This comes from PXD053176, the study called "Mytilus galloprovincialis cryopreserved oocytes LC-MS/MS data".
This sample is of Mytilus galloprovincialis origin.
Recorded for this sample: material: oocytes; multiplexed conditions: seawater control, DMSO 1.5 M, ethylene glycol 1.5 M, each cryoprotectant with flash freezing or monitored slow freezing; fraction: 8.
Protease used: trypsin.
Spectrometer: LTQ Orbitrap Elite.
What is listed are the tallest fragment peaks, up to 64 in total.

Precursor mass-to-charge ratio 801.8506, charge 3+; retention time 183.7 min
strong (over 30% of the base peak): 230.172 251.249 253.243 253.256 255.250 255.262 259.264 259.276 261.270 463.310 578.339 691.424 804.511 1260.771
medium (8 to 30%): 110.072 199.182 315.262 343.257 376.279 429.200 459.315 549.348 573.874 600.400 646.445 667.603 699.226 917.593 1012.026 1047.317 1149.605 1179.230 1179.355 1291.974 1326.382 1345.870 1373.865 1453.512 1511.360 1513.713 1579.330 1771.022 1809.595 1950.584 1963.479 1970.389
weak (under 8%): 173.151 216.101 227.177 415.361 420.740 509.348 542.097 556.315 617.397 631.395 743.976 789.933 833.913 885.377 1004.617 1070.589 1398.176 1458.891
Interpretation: (tmt)-ITK(tmt)PFTNLIIILDSK(tmt) [firm, 99%]
Mods: a TMT 6/10/11-plex tag on the N-terminus, a TMT 6/10/11-plex tag on K3 and a TMT 6/10/11-plex tag on K15
Precursor mass error: +7.4 ppm
Bonds covered: 10 of 14
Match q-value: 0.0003
Source protein: Solute carrier family 34 (Sodium-dependent phosphate cotransporter) (MGAL_10B034196, A0A8B6CZV6)
Organism: Mytilus galloprovincialis
Observed mass: 2402.530 Da
Stretches of unproven order: T2-T6
Peak annotations:
  230.172 cleaved tag
  315.262 a1
  343.257 b1
  376.279 y1
  463.310 y2
  573.874 b6++
  578.339 y3
  691.424 y4
  743.976 b9++
  804.511 y5
  917.593 y6
  1260.771 b7
  1345.870 a8
  1373.865 b8